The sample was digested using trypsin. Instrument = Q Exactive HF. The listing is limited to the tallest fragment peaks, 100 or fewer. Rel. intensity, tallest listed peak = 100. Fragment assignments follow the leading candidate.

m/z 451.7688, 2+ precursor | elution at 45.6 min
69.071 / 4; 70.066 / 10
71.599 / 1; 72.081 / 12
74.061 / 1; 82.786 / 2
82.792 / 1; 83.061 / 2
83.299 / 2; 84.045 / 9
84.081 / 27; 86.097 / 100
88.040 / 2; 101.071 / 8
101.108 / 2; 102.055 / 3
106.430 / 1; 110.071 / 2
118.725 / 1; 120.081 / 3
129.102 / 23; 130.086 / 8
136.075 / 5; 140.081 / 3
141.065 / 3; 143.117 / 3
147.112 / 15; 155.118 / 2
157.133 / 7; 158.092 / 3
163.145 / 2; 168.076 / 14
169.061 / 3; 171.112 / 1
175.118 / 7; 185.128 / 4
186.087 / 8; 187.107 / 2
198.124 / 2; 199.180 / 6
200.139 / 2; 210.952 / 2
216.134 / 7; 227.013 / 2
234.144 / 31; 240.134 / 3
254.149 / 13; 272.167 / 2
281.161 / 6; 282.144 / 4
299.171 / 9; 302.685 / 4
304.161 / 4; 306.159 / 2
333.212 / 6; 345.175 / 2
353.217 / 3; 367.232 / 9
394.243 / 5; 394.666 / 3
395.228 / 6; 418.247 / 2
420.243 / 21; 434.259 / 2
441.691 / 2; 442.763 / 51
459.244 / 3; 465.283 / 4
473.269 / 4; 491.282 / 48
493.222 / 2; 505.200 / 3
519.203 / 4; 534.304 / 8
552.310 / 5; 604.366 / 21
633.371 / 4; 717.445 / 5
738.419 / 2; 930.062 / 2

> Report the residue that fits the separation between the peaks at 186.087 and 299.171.
A difference of 113.084 is observed; it matches leucine or isoleucine (L/I), residue mass 113.084.

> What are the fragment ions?
imm. V: 72.081
imm. Q-NH3: 84.045
imm. K-NH3: 84.081
imm. L/I: 86.097
a1: 101.071
imm. K: 101.108
y1-H2O: 129.102
y1-NH3: 130.086
internal-GI-CO: 143.117
y1: 147.112
internal-IA-CO: 157.133
a2: 158.092
b2-H2O: 168.076
b2-NH3: 169.061
internal-GI: 171.112
internal-IA: 185.128
b2: 186.087
internal-SV: 187.107
y2-H2O: 216.134
y2: 234.144
b3-H2O: 281.161
b3-NH3: 282.144
b3: 299.171
y6²⁺: 302.685
y3: 333.212
internal-ASVS: 345.175
b4-H2O: 394.243
b4-NH3: 395.228
y4: 420.243
prec-H2O²⁺: 442.763
b5-H2O: 465.283
y5-H2O: 473.269
y5: 491.282
b6-H2O: 552.310
y6: 604.366
y7: 717.445
b8-H2O: 738.419

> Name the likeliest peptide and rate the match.
  QGIIASVSK | 99%

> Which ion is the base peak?
m/z 86.097 is imm. L/I: the immonium ion of leucine or isoleucine.